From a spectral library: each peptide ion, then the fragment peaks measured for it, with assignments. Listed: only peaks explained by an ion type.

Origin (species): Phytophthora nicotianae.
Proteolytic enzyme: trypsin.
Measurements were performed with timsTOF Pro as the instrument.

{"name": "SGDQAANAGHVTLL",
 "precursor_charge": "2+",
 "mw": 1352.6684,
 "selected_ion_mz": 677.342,
 "mass_to_charge": [245.189,459.188,710.411,715.305,824.459,895.502,966.541,990.444,1008.447,1091.484,1094.603,1109.488],
 "abundance": [24,38,27,14,88,100,39,16,29,74,14,96],
 "label": ["y2+","b5+","y7+","b8+","y8+","y9+","y10+","b11-H2O+","b11+","b12-H2O+","y11+","b12+"]}
How sure: 0.99

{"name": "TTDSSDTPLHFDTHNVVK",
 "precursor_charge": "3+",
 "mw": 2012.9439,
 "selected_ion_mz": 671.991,
 "mass_to_charge": [300.123,349.205,459.294,548.788,596.353,607.228,697.394,778.341,796.903,812.427,839.923,959.502,1306.696,1407.735,1522.774,1609.806,1696.838,1793.861,1794.864,1811.851,1894.886,1912.926,2013.956],
 "abundance": [2,1,2,2,1,2,1,1,1,3,1,3,2,18,24,28,28,2,3,100,11,26,71],
 "label": ["b3-H2O+","y6++","y4+","y9++","y5+","b6+","y6+","b14++","y14-NH3++","y7+","y15-H2O++","y8+","y11+","y12+","y13+","y14+","y15+","y16-H2O+","y16-NH3+","y16+","y17-H2O+","y17+","parent+"]}
How sure: 0.99

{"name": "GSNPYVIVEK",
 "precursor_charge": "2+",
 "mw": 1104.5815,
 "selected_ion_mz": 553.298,
 "mass_to_charge": [258.145,360.191,375.223,441.270,473.273,488.305,502.199,519.220,544.293,572.347,587.375,701.384,713.358,750.441,847.492,944.514,961.520],
 "abundance": [3,7,5,1,9,11,1,1,3,8,13,16,1,25,100,1,7],
 "label": ["y2-H2O+","int(PYV)","y3+","int(VIVE)","int(PYVI)","y4+","b5-NH3+","b5+","parent-H2O++","int(PYVIV)","y5+","int(PYVIVE)","b7-H2O+","y6+","y7+","y8-NH3+","y8+"]}
How sure: 0.99

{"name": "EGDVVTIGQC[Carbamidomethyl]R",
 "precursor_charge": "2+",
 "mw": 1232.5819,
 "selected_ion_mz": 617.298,
 "mass_to_charge": [302.097,373.171,383.159,401.166,482.228,500.239,503.194,520.231,544.267,583.280,601.287,608.286,633.318,696.369,714.374,717.342,734.364,833.430,932.502],
 "abundance": [5,3,6,4,1,10,2,35,1,7,7,2,24,3,2,4,100,45,7],
 "label": ["b3+","a4+","b4-H2O+","b4+","b5-H2O+","b5+","y4-NH3+","y4+","y10-NH3++","b6-H2O+","b6+","parent-H2O++","y5+","b7-H2O+","b7+","y6-NH3+","y6+","y7+","y8+"]}
How sure: 0.99